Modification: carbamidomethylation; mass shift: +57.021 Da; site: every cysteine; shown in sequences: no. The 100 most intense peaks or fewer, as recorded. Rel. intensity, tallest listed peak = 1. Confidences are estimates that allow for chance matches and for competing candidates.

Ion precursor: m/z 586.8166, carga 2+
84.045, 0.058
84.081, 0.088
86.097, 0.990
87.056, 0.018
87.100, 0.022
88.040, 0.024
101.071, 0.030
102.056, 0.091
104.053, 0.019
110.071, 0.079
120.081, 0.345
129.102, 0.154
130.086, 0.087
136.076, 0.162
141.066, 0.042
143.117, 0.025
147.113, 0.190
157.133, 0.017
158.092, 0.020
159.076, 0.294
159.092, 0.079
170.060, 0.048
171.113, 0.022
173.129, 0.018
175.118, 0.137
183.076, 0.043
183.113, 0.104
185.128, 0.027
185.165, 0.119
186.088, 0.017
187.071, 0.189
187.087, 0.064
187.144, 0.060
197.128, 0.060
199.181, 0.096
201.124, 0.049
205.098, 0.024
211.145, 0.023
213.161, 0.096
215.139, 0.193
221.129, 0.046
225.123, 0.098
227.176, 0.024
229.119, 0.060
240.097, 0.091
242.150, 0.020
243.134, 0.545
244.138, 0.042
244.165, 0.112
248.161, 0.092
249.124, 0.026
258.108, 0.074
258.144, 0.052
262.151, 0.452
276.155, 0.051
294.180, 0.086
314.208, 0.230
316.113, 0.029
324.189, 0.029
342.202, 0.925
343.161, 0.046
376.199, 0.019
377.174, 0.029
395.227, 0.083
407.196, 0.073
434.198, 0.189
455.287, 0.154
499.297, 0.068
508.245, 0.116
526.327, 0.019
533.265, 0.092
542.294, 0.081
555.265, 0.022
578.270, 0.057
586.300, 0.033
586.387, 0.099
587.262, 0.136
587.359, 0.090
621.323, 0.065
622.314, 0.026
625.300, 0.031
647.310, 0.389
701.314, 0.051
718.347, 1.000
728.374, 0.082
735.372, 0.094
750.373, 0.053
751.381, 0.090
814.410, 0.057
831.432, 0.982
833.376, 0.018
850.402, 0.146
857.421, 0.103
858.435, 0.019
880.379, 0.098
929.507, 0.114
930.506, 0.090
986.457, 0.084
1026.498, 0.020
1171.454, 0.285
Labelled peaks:
* 86.097 = imm L/I
* 87.056 = imm N
* 87.100 = imm L/I 13C
* 88.040 = imm D
* 102.056 = a1
* 157.133 = internal IA-CO
* 158.092 = y1-NH3
* 175.118 = y1
* 185.128 = internal IA
* 185.165 = internal LV-CO
* 186.088 = internal AN
* 213.161 = internal LV
* 215.139 = a2
* 225.123 = b2-H2O
* 243.134 = b2
* 244.138 = y2-H2O
* 262.151 = y2
* 314.208 = a3
* 324.189 = b3-H2O
* 342.202 = b3
* 377.174 = y3
* 434.198 = y4
* 455.287 = b4
* 526.327 = b5
* 533.265 = y5
* 647.310 = y6
* 701.314 = y7-NH3
* 718.347 = y7
* 814.410 = y8-NH3
* 831.432 = y8
What it could be:
1. [Formyl]-TLVIANVGDSR (80%)
2. T[Formyl]LVIANVGDSR (5%)
3. other (15%)
The peaks do not settle the modification site.

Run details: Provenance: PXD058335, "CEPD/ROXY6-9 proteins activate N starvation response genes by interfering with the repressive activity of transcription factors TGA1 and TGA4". The sample comes from Arabidopsis thaliana. Sample details: strain: Col-0; material: root; treatment: biotin 150 µM, 1 h; extract: streptavidin pull-down of biotinylated proteins. Digestion: trypsin. For these measurements the instrument was Q Exactive HF. The software merged each recognised isotope cluster into one peak at charge 1.